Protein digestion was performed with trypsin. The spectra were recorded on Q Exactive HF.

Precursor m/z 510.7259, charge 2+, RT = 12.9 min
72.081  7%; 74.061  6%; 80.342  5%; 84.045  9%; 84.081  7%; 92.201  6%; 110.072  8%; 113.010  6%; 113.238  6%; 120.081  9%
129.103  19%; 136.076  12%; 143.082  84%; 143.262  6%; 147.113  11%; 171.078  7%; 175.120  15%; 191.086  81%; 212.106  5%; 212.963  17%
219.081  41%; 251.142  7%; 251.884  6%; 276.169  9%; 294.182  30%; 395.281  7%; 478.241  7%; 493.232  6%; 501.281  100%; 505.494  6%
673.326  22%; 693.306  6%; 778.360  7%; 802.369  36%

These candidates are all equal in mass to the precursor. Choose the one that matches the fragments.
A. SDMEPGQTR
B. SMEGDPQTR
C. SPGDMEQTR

B. Ion types: b and y; matched: 2 for A, 7 for B and 2 for C.

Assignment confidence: 0.99
Annotation: 501.281 = y4, 191.086 = a2, 219.081 = b2, 802.369 = y7, 673.326 = y6, 175.120 = y1, 276.169 = y2, 84.045 = Imm-E-H2O, 251.142 = y4++, 74.061 = Imm-T